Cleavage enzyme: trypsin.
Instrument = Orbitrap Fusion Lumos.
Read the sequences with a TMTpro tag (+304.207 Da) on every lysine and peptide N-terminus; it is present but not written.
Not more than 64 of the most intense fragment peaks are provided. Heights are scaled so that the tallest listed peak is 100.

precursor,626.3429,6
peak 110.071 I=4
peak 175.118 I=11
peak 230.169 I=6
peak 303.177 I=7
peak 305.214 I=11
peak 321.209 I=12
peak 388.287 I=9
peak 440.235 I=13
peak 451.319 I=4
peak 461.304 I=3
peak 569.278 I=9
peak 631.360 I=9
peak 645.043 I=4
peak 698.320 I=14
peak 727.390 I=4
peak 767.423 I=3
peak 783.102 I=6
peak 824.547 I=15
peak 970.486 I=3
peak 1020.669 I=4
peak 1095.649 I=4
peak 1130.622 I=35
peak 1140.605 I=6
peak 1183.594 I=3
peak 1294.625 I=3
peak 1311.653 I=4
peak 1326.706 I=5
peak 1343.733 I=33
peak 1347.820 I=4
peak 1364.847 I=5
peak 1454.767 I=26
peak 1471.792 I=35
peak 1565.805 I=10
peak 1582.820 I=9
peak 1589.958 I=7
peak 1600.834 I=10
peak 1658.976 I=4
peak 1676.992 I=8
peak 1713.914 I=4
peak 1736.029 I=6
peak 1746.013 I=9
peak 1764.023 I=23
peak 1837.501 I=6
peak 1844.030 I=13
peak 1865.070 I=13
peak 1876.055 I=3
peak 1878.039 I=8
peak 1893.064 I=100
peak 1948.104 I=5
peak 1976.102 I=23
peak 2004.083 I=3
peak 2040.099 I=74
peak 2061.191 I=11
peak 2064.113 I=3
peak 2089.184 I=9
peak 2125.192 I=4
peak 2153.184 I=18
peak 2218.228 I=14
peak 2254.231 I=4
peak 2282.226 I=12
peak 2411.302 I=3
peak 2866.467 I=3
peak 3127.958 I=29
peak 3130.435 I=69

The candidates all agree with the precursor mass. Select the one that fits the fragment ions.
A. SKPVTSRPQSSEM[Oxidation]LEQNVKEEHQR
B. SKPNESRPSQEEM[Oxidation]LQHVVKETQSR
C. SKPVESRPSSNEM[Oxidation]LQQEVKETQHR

SKPVTSRPQSSEM[Oxidation]LEQNVKEEHQR, choice A. The b and y ions that match come to 21 for A, 4 for B and 5 for C.

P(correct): 0.99
Marked peaks:
y1	175.118
y2	303.177
y3	440.235
y4	569.278
y5	698.320
y6	1130.622
y8	1343.733
y9	1471.792
y10	1600.834
y11	1713.914
b2	824.547
b3++	461.304
b4	1020.669
b7	1364.847
b9	1589.958
b10	1676.992
b11	1764.023
b12	1893.064
b13	2040.099
b14	2153.184
b15	2282.226
y8-NH3	1326.706
y9-NH3	1454.767
y9-H2O++	727.390
y10-H2O	1582.820
b7-NH3	1347.820
b10-H2O	1658.976
b11-H2O	1746.013
b13-CH4SO	1976.102
b14-CH4SO	2089.184
b15-CH4SO	2218.228
a11	1736.029
a12	1865.070
a14	2125.192
a15	2254.231
imm H	110.071
tag ion	305.214